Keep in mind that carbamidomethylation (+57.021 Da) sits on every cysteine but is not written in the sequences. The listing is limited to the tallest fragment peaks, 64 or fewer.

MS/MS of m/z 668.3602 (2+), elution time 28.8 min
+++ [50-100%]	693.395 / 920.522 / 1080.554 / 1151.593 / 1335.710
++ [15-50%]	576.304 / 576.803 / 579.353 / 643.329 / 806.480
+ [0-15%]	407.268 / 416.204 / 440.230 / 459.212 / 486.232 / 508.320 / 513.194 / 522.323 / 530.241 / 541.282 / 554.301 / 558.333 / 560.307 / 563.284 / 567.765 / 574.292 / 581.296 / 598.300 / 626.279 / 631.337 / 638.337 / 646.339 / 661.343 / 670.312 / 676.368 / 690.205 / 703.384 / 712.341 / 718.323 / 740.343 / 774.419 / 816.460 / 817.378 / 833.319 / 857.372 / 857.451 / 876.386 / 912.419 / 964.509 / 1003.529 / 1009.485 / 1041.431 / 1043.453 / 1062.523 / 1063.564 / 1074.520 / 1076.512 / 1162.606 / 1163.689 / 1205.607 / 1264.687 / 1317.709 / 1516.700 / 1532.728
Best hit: ALACNINATFLK (almost certain, 99%)
PTMs: only the fixed ones; Molecular formula: C59H98N16O17S; Monoisotopic mass: 1334.7017 Da; Intensity explained: 66%; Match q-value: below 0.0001; Neutral mass: 1334.706 Da; Order not shown by the fragments: L11-K12
Fragment matches:
mz,ion
407.27,y(3)
416.20,b(4)
508.32,y(4)
530.24,b(5)
576.30,y(10)++
579.35,y(5)
643.33,b(6)
676.37,y(6)-NH3
693.40,y(6)
740.34,b(7)-NH3
806.48,y(7)
912.42,b(9)-NH3
920.52,y(8)
1076.51,b(10)
1080.55,y(9)
1151.59,y(10)
1264.69,y(11)
1335.71,precursor

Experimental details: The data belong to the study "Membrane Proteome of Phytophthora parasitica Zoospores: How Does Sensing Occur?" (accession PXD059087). Organism(s): Phytophthora nicotianae. Recorded for this sample: material: zoospore flagella membrane fraction; time: zoospore stage; medium: V8 liquid medium, then 2% water agar for 7 days, zoospores released in water; extract: membrane-enriched (Mem-PER), SDS-PAGE gel band in-gel tryptic digest. Proteolysis: trypsin. Spectrometer: timsTOF Pro.